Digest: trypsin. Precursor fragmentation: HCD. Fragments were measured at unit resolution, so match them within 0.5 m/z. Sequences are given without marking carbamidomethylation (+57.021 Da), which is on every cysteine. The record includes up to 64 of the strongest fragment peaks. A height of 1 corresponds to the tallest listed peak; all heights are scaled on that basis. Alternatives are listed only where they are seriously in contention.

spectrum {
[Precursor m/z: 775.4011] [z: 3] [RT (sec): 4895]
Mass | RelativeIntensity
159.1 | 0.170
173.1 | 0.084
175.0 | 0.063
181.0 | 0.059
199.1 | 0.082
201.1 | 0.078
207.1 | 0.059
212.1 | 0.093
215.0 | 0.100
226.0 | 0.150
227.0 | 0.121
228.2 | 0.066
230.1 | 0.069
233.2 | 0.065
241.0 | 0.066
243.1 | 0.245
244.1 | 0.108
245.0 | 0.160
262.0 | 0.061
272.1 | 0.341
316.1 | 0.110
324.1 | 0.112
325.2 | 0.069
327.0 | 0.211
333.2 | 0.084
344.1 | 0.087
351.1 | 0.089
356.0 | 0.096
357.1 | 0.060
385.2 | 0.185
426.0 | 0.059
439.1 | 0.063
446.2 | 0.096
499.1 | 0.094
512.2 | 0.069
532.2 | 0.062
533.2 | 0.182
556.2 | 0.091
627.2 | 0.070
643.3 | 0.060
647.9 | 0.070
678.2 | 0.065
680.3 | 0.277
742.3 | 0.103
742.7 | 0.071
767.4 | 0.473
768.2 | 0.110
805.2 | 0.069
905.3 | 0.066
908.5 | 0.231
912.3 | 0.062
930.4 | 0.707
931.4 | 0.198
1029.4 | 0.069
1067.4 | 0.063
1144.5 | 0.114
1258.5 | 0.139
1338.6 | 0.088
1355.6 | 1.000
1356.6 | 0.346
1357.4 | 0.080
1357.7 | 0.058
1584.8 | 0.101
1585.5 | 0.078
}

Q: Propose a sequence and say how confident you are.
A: (carb)-DILNQITKPNDVYSFSLASR
Assignment confidence: probable, 90%
Not ruled out: nothing close

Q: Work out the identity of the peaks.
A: {"y12": 1355.6, "y8": 930.4, "y7": 767.4, "y12 isotope": 1356.6, "b2": 272.1, "y6": 680.3, "y8 isotope": 931.4, "b3": 385.2, "y5": 533.2, "b1": 159.1, "y2-NH3": 245.0, "y11": 1258.5, "y10": 1144.5, "y3-NH3": 316.1, "y7 isotope": 768.2, "y13^2+": 742.3, "y14": 1584.8, "y4": 446.2, "b4": 499.1, "y12-NH3": 1338.6, "y3": 333.2, "b5": 627.2, "y9": 1029.4, "y12^2+": 678.2, "y1": 175.0, "y8-H2O": 912.3, "y2": 262.0}

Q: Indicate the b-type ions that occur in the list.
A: b1, b2, b3, b4 and b5.

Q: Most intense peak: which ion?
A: Assignment for m/z 1355.6: y12, i.e. the last 12 residues (PNDVYSFSLASR), charge 1+.